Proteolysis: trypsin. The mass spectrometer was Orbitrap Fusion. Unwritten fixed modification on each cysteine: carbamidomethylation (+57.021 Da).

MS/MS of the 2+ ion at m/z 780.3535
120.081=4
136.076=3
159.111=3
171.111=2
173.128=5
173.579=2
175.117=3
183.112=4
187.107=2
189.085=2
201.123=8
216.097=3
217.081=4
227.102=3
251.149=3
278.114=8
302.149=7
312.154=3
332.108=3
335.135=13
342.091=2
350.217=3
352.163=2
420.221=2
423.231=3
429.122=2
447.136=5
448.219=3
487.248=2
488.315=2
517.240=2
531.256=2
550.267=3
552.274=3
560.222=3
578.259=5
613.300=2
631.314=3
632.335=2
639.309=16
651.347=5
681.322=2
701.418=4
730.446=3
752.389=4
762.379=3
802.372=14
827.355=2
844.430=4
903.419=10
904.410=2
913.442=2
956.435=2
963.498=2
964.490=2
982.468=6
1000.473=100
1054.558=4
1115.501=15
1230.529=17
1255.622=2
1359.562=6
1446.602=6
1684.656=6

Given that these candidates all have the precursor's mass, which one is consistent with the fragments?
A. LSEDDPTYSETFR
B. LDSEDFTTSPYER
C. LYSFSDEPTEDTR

A
Counting the matched b and y ions gives 13 for A, 5 for B and 2 for C.

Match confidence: 90%
Peak assignments:
120.081 imm. F
136.076 imm. Y
173.128 a(2)
175.117 y(1)
183.112 b(2)-H2O
189.085 int SE-CO
201.123 b(2)
217.081 int SE
312.154 b(3)-H2O
332.108 int SED
423.231 y(3)
447.136 int SEDD
552.274 y(4)
560.222 b(5)
639.309 y(5)
802.372 y(6)
903.419 y(7)
982.468 y(8)-H2O
1000.473 y(8)
1115.501 y(9)
1230.529 y(10)
1359.562 y(11)
1446.602 y(12)